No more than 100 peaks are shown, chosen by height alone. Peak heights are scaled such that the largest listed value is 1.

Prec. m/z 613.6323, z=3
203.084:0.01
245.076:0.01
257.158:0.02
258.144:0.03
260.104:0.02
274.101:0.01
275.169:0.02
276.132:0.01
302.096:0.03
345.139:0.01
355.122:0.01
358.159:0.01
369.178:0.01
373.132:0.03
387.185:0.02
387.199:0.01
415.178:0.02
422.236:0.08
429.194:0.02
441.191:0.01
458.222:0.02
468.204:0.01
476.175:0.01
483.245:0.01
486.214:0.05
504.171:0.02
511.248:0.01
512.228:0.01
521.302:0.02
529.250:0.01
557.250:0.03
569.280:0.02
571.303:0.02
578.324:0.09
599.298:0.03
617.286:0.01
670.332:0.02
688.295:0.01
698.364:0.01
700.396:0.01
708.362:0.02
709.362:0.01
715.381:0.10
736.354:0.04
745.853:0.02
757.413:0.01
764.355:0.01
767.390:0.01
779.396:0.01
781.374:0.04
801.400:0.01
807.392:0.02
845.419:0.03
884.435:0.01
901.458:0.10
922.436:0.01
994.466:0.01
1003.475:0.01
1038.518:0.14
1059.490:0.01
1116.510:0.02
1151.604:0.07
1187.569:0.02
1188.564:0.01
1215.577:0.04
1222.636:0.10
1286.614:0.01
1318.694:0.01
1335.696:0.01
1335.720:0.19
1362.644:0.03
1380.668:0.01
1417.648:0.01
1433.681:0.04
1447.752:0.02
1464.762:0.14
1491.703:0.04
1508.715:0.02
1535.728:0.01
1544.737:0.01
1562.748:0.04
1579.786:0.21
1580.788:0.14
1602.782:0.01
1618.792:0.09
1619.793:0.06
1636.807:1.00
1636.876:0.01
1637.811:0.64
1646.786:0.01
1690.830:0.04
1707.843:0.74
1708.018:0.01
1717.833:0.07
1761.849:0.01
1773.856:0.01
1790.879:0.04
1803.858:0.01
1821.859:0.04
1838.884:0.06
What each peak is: y_2 = 275.169 | y_3 = 422.236 | y_4 = 521.302 | y_5 = 578.324 | y_6 = 715.381 | y_7 = 901.458 | y_8 = 1038.518 | y_9 = 1151.604 | y_10 = 1222.636 | y_11 = 1335.720 | y_12 = 1464.762 | y_13 = 1579.786 | y_14 = 1636.807 | y_15 = 1707.843 | b_2 = 203.084 | b_3 = 260.104 | b_5 = 504.171 | b_7 = 688.295 | b_13 = 1417.648 | y_2-H2O = 257.158 | y_2-NH3 = 258.144 | y_7-NH3 = 884.435 | y_8-NH3²⁺ = 511.248 | y_11-NH3 = 1318.694 | y_13-NH3 = 1562.748 | y_14-H2O = 1618.792 | y_15-NH3 = 1690.830 | y_15-H2O²⁺ = 845.419 | a_5 = 476.175 | p = 1838.884 | internal-N[+0.9840]E = 245.076 | internal-FQ = 276.132 | internal-GN[+0.9840]E = 302.096 | internal-N[+0.9840]EL = 358.159 | internal-AGN[+0.9840]E = 373.132 | internal-GN[+0.9840]EL = 415.178 | internal-N[+0.9840]ELA = 429.194 | y_13+i = 1580.788 | y_14-H2O+i = 1619.793 | y_14+i = 1637.811
Assignment: MAGN[+0.9840]ELAIHWHGVFQK
Confidence in the match: almost certain, 98%
Mods: deamidation on N4
Molecular formula: C84H123N23O22S
Share of listed intensity explained: 80%
Bonds covered: 14 of 15
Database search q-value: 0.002
From protein: Laccase BP76 (A0A0S3AND7)
Residues: 130-145
Observed mass: 1837.875 Da
Residues the ladder does not order: Q15-K16

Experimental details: Sample source (organism): Neocapritermes taracua. Conditions of this sample: material: purified blue laccase BP76 protein; extract: LysC and trypsin digest. The digestion used trypsin. The experiment used timsTOF SCP as its mass spectrometer.